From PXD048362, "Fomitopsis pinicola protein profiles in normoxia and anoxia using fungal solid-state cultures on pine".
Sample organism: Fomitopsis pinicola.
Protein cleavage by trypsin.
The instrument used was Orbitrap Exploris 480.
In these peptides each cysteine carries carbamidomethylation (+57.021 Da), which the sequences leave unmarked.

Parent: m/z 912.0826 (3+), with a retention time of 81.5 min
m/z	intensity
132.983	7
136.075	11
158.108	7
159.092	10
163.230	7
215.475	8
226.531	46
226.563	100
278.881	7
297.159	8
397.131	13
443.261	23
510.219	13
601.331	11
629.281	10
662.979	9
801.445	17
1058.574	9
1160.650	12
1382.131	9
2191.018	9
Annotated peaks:
mz,ion
443.261,y(4)
601.331,y(6)
801.445,y(8)
1058.574,y(11)
629.281,b(6)
397.131,b(4)-H2O
510.219,b(5)-H2O
159.092,immonium W
Sequence: (-17.03)-QSESLTDQDSGEEWTGTVSIGTPAQK
Probability correct: 0.60
Close rivals: something else, 0.40